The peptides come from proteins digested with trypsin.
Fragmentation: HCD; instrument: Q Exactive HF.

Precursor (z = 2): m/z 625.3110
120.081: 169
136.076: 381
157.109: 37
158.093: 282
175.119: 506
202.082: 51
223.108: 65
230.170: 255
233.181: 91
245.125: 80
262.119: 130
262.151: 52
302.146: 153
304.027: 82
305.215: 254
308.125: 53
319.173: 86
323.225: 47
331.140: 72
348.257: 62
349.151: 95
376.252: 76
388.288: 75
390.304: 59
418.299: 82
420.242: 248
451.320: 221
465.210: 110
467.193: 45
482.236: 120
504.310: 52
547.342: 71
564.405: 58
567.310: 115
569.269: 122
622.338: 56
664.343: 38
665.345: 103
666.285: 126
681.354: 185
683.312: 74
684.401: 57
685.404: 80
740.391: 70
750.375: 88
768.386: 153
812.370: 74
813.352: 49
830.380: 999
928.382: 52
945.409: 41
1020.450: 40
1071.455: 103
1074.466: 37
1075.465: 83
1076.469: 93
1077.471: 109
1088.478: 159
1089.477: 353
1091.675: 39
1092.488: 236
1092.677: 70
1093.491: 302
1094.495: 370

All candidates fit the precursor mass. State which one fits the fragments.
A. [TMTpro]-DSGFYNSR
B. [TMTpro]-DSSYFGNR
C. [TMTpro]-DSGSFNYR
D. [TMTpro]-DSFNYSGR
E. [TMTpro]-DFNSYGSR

The peptide is [TMTpro]-DFNSYGSR (E).

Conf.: 99%
Ion assignments: {"y1+": 175.119, "y2+": 262.151, "y3+": 319.173, "y4+": 482.236, "y5+": 569.269, "y6+": 683.312, "y7+": 830.380, "b1+": 420.242, "b2+": 567.310, "b3+": 681.354, "b4+": 768.386, "y1-H2O+": 157.109, "y1-NH3+": 158.093, "y2-NH3+": 245.125, "y3-NH3+": 302.146, "y4-NH3+": 465.210, "y6-NH3+": 666.285, "y7-H2O+": 812.370, "y7-NH3+": 813.352, "b4-H2O+": 750.375, "a4+": 740.391, "int NS": 202.082, "int FN": 262.119, "int SYG": 308.125, "int FNS-H2O": 331.140, "int FNS": 349.151, "imm(F)": 120.081, "imm(Y)": 136.076, "cleaved tag": 305.215}